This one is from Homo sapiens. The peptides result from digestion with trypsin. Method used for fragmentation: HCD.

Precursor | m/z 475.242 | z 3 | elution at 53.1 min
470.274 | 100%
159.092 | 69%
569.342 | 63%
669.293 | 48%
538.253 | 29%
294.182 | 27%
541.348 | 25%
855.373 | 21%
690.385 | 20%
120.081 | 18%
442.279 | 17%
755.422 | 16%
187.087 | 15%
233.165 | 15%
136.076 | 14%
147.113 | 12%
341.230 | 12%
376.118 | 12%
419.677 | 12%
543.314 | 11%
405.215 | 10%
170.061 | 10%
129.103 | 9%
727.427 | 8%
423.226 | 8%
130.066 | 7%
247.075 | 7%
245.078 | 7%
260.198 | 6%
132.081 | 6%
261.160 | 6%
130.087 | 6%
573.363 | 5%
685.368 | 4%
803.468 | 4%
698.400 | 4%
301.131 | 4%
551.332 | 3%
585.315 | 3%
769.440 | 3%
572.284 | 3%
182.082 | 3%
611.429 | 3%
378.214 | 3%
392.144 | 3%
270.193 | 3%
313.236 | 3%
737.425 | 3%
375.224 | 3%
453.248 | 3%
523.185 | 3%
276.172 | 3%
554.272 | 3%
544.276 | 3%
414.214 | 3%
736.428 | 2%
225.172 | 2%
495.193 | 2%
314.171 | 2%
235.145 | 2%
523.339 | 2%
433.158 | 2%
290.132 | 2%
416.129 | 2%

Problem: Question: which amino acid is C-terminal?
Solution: Lysine, K.

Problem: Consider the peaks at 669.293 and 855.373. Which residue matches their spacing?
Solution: The peaks are 186.080 apart, matching tryptophan (W) with residue mass 186.079.

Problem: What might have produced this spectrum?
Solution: RLAEVWMDEFK
Match probability: 99%

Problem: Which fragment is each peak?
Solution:
120.081 → immonium F
129.103 → y1-H2O
130.087 → y1-NH3
147.113 → y1
159.092 → immonium W
245.078 → internal-DE
247.075 → internal-MD
270.193 → b2
276.172 → b5-H2O²⁺
294.182 → y2
313.236 → a3
314.171 → internal-LAE
341.230 → b3
376.118 → internal-MDE
378.214 → b6²⁺
392.144 → internal-DEF
405.215 → y3-H2O
419.677 → y6-NH3²⁺
423.226 → y3
433.158 → internal-WMD
442.279 → a4
453.248 → b4-NH3
470.274 → b4
523.185 → internal-MDEF
538.253 → y4
541.348 → a5
551.332 → b5-H2O
569.342 → b5
669.293 → y5
727.427 → a6
755.422 → b6
855.373 → y6